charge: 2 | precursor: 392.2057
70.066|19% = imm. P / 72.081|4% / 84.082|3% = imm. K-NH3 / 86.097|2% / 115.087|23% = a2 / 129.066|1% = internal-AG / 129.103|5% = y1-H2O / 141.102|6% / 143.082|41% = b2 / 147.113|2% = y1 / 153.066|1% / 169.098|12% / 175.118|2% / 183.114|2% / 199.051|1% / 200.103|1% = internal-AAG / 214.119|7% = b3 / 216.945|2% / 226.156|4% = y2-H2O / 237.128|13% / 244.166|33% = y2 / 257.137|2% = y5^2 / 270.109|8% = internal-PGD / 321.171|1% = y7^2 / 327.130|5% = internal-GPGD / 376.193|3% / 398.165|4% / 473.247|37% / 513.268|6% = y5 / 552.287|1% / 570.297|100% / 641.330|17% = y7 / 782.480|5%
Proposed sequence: AAAGPGDPK
Reliability: very likely, 95%
Alternative assignments: none found
Intensity explained: 48% | Backbone bonds with an ion: 5 of 8 | Residues the ladder does not order: P5-D7

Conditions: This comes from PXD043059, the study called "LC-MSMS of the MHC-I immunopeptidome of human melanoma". The sample under study is from Homo sapiens. Conditions of this sample: extract: MHC class I immunoprecipitated peptides. Note that the peptides were measured with no protease digestion. Spectra from orbitrap.